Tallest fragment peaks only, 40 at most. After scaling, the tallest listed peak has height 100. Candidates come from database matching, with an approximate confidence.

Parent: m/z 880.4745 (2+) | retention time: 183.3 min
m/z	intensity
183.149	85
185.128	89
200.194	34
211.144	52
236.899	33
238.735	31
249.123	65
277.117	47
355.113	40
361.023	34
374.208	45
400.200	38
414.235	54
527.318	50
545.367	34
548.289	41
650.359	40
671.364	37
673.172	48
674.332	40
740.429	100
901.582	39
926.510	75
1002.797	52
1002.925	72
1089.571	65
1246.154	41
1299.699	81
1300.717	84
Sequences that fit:
#1 LAFEPLYWNVLLD(-18.01)GK (prob. 0.85)
Mods: dehydration on D13
Theoretical neutral mass: 1758.9345 Da
Precursor mass error: -0.0 ppm
Share of listed intensity explained: 44%
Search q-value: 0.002
From protein: Sulfide dehydrogenase, flavoprotein subunit, putative (CT1025, Q8KDM1)
Residues: 378-392
Organism: Chlorobaculum tepidum
Neutral mass: 1758.934 Da
Matched peaks:
414.235	y(4)
527.318	y(5)
740.429	y(7)
926.510	y(8)
1089.571	y(9)
1299.699	y(11)
650.359	y(11)++
185.128	b(2)
374.208	internal PLY
400.200	internal WNV
674.332	internal PLYWN

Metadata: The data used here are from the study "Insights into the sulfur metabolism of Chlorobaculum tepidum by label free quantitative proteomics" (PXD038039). The material is from Chlorobaculum tepidum TLS. Experimental condition: material: whole cell lysate; time: 40 hours post incubation. Digestion enzyme: trypsin. Fragmented by HCD.